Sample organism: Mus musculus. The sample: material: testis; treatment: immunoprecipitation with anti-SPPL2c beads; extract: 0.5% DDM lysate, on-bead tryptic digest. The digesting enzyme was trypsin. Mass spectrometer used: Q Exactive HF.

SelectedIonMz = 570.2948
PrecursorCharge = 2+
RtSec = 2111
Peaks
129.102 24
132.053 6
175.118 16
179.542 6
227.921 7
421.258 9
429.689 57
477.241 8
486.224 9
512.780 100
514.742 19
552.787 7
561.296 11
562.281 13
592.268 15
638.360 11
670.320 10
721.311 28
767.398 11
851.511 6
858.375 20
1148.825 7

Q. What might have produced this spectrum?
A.
1. DTREPAPPTR, 99%

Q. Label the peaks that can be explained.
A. 175.118 y1, 512.780 y9^2, 561.296 p-H2O^2, 638.360 y6, 670.320 b6
Apparently also in the isolation window: LGIHEDSTNR, charge 2, m/z 571.28; its peaks: 421.258 b4, 477.241 y4, 592.268 y5, 721.311 y6, 858.375 y7